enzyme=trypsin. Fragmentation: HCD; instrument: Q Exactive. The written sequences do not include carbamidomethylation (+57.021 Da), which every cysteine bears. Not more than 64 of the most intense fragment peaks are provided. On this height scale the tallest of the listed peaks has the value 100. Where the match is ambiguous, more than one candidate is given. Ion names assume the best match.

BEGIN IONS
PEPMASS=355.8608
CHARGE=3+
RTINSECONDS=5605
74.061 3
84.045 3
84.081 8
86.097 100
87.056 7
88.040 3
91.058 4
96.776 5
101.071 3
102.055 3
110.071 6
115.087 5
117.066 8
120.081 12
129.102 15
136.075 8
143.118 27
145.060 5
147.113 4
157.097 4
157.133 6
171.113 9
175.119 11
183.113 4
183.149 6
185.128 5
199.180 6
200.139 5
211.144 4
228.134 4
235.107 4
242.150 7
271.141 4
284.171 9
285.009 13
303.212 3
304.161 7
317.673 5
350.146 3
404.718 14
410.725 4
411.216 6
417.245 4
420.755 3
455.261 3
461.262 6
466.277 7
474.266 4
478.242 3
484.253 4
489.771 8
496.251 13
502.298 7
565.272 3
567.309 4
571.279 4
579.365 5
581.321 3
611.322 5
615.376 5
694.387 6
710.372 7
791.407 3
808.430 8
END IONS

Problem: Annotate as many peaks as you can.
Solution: 175.12: y(1); 303.21: y(2); 466.28: y(3); 579.37: y(4); 694.39: y(5); 808.43: y(6); 404.72: y(6)^2; 461.26: y(7)^2; 489.77: y(8)^2; 145.06: b(2); 791.41: y(6)-17; 117.07: a(2); 84.08: imm. K-17; 86.10: imm. L/I; 87.06: imm. N; 88.04: imm. D; 136.08: imm. Y

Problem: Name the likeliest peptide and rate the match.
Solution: SGLNDLYKR
Conf.: confident